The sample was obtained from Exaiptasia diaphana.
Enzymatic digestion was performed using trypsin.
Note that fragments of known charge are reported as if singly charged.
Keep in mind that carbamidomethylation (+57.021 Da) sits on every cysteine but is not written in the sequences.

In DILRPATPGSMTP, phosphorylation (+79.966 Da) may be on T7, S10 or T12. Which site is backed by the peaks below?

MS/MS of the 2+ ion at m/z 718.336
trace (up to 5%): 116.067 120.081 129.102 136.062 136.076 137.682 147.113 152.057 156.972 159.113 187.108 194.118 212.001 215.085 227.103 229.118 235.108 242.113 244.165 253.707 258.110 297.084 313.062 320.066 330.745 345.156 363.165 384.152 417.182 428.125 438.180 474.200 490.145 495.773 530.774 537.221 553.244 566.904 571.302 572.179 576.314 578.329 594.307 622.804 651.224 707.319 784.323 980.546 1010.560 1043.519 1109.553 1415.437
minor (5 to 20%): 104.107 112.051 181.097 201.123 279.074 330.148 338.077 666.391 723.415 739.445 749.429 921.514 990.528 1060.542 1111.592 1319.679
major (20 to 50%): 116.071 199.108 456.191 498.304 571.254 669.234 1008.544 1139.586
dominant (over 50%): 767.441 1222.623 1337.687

The signal assigned to y2 at 297.084, b10 at 1008.544 and b11 at 1139.586 is compatible with T12 and not with S10. Localization to T12 is in line with b7 at 767.441, b10 at 1008.544 and b11 at 1139.586; localization to T7 is not. It is on T12, making the peptide DILRPATPGSMT[Phospho]P.

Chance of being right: 99%
Ion assignments: 767.44 [b7], 1222.62 [b12-H3PO4], 1139.59 [b11], 1008.54 [b10], 498.30 [b4], 571.25 [y6-H3PO4], 669.23 [y6], 116.07 [y1], 199.11 [y2-H3PO4], 921.51 [b9], 330.15 [y3-H3PO4], 1111.59 [a11], 749.43 [b7-H2O], 201.12 [a2], 739.45 [a7], 279.07 [y2-H2O], 990.53 [b10-H2O], 666.39 [b6], 229.12 [b2], 474.20 [y5-H3PO4], 980.55 [a10], 297.08 [y2], 572.18 [y5], 417.18 [y4-H3PO4], 578.33 [b5-NH3], 313.06 [internal MT[Phospho]], 495.77 [b10-H2O^2], 428.13 [y3], 651.22 [y6-H2O], 242.11 [internal PGS]